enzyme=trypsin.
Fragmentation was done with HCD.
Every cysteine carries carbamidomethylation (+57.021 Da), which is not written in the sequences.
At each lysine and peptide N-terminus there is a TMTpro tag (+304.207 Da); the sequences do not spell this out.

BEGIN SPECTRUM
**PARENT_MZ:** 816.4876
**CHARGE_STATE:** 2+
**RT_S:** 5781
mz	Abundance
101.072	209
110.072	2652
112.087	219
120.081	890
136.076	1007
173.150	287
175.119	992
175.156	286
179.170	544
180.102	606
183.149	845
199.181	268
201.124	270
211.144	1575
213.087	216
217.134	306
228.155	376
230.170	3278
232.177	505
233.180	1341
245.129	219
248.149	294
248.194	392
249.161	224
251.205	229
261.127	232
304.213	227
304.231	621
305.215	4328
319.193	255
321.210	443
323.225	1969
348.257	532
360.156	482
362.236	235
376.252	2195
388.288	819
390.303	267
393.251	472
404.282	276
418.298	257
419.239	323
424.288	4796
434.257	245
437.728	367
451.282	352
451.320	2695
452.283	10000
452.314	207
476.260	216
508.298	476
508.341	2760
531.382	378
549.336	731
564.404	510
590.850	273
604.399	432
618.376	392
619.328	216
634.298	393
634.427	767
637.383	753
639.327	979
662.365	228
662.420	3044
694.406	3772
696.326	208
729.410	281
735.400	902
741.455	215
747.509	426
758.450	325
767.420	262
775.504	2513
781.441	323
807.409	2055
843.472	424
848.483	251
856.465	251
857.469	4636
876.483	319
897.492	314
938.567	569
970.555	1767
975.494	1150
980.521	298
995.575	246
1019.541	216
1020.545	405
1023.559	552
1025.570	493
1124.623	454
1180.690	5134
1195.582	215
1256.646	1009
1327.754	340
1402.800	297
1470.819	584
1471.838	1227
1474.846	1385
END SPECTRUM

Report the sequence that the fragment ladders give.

Precursor neutral mass is 1630.961 Da (m/z 816.4876, charge state 2+).

From the C-terminus, the y series, with water plus one proton (19.018) as its origin:
y1 451.320: +432.302 = K(+304.21)
y2 508.341: +57.021 = G
y3 637.383: +129.042 = E
y4 694.406: +57.023 = G
y5 857.469: +163.063 = Y
y6 970.555: +113.086 = L/I
y8 1180.690: +210.135 = possibly L/I + P
The gap from the last y ion to the whole peptide (MH+) is 451.28, which corresponds to F with the terminal +304.21

The b series is read from the N-terminus and starts from a proton (1.007):
b1 452.283: +451.276 = F with the terminal +304.21
b2 549.336: +97.053 = P
b3 662.420: +113.084 = L/I
b4 775.504: +113.084 = L/I
b5 938.567: +163.063 = Y
b7 1124.623: +186.056 = possibly A + D, or E + G
Going from the last b ion to the whole peptide (MH+ minus water): 489.33 = possibly G + K(+304.21)

Matched to FPLIYGEGK, 1630.958 Da calc. The masses do not tell L from I, so that choice is not read from the ladders.

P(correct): 99%
Ions assigned:
120.081,Imm-F
136.076,Imm-Y
183.149,PL-CO internal
211.144,PL internal
305.215,intact tag
424.288,a1
451.320,y1
452.283,b1
508.341,y2
549.336,b2
590.850,y8++
634.427,a3
637.383,y3
662.420,b3
694.406,y4
747.509,a4
775.504,b4
857.469,y5
938.567,b5
970.555,y6
1124.623,b7
1180.690,y8